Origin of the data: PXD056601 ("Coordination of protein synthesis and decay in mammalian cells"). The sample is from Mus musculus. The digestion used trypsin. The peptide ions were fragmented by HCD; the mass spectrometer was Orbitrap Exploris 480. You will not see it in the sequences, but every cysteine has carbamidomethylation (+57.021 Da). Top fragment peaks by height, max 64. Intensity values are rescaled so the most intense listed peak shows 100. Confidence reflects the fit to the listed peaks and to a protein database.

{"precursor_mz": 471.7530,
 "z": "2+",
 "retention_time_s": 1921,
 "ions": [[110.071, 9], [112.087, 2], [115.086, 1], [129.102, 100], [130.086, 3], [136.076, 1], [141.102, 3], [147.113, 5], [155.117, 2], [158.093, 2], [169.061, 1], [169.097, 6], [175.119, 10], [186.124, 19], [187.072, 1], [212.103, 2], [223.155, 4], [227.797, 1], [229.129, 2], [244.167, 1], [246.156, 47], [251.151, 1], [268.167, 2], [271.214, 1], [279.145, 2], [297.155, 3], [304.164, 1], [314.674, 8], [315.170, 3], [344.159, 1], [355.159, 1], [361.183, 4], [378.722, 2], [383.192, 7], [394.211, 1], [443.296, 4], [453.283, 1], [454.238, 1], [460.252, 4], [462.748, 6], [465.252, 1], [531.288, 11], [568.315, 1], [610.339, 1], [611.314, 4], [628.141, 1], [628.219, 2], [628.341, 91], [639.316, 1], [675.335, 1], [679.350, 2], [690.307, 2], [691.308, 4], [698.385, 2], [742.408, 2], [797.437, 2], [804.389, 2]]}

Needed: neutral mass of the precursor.
The value is 941.491 Da, the product of (m/z − 1.00728) and 2.

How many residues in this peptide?
Number of residues: 9.

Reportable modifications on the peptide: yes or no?
No, none.

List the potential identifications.
EGKPAVDAR
Reliability: high, 99%
Competing matches: none

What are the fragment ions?
R-NH3 immonium (112.087) | internal PA-CO (141.102) | y1-NH3 (158.093) | b2-H2O (169.061) | internal PA (169.097) | y1 (175.119) | internal GK (186.124) | b2 (187.072) | y2-NH3 (229.129) | y2 (246.156) | internal PAV (268.167) | b3-H2O (297.155) | y6(2+) (314.674) | b3 (315.170) | y3-NH3 (344.159) | y3 (361.183) | y7(2+) (378.722) | internal PAVD (383.192) | b4-H2O (394.211) | y4 (460.252) | precursor-H2O(2+) (462.748) | y5 (531.288) | y6-NH3 (611.314) | y6 (628.341)